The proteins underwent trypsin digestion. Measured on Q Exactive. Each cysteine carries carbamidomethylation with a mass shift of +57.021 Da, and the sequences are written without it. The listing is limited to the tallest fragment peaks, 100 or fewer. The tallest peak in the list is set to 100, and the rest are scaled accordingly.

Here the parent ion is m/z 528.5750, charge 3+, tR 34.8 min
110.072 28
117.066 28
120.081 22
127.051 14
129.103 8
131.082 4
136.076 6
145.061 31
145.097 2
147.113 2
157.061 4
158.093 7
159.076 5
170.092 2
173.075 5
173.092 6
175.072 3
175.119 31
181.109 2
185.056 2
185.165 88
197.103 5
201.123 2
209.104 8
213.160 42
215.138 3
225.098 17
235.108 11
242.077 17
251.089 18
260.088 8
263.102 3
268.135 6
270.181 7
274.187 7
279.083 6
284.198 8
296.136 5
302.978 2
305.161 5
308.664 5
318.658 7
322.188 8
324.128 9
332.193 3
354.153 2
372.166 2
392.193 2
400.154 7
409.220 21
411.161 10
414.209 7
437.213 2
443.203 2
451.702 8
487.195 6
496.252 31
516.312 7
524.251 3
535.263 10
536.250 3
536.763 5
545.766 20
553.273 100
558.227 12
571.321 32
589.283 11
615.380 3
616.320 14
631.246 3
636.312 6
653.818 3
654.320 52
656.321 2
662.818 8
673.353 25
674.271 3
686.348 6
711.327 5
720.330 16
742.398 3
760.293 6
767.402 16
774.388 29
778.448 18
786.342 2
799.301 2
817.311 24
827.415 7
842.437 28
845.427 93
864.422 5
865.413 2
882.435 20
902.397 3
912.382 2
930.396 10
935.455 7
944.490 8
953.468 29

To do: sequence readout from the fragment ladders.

Precursor: m/z 528.5750; charge: 3+; neutral mass: 1582.703 Da.

With water plus a proton (19.018) as the starting point, the y ladder from the C-terminus reads:
y1 175.119: +156.101 = R
y2 322.188: +147.069 = F
y3 409.220: +87.032 = S
y4 496.252: +87.032 = S
y5 553.273: +57.021 = G
y6 654.320: +101.047 = T
y7 767.402: +113.082 = L/I
y8 882.435: +115.033 = D
y9 953.468: +71.033 = A
Subtracting the last y ion from MH+: 630.24 = a stretch that the mass alone does not identify

b ladder as read from the N-terminus, with a proton (1.007) as the base:
b2 145.061: +144.054 = a gap that could be G + S
b3 260.088: +115.027 = D
b ion 631.246: +371.158 = a stretch that the mass alone does not identify
b ion 817.311: +186.065 = a gap that could be W, or A + D, or E + G
b ion 930.396: +113.085 = L/I

From these steps alone: <gap 144.054>D<gap 371.158>ADLTGSSFR. Any L could be I.

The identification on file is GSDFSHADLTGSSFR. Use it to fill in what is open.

The gap of 144.054 is GS, calculated 144.053.
The gap of 371.158 is FSH, calculated 371.159.
Its calculated mass is 1582.701 Da, and the precursor gives 1582.703.

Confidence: almost certain
Labelled peaks: H immonium at 110.072; a2 at 117.066; F immonium at 120.081; b2-H2O at 127.051; internal TG-CO at 131.082; b2 at 145.061; internal SS-H2O at 157.061; y1-NH3 at 158.093; internal TG at 159.076; internal SS at 175.072; y1 at 175.119; internal HA-CO at 181.109; internal SH-CO at 197.103; internal HA at 209.104; internal LT at 215.138; internal SH at 225.098; internal FS at 235.108; b3-H2O at 242.077; b3 at 260.088; internal DF at 263.102; y5-H2O++ at 268.135; internal SHA at 296.136; y2-NH3 at 305.161; y6-H2O++ at 318.658; y2 at 322.188; internal HAD at 324.128; internal FSH-H2O at 354.153; internal FSH at 372.166; y3-NH3 at 392.193; b8-H2O++ at 400.154; y3 at 409.220; internal SHAD at 411.161; internal HADL at 437.213; internal FSHA at 443.203; internal DFSH at 487.195; y4 at 496.252; y5-H2O at 535.263; y5-NH3 at 536.250; y10-H2O++ at 536.763; y10++ at 545.766; y5 at 553.273; y11++ at 589.283; b6 at 631.246; y6-H2O at 636.312; y12-H2O++ at 653.818; y6 at 654.320; y12++ at 662.818; y13-H2O++ at 711.327; y13++ at 720.330; y7 at 767.402; b8-H2O at 799.301; b8 at 817.311; y8-H2O at 864.422; y8-NH3 at 865.413; y8 at 882.435; a9 at 902.397; b9-H2O at 912.382; b9 at 930.396; y9-H2O at 935.455; y9 at 953.468
Another precursor seems to contribute: LVATGPSWAR (2+), giving b2 at 213.160; b3 at 284.198; y5 at 616.320; y7 at 774.388; y8 at 845.427; y9 at 944.490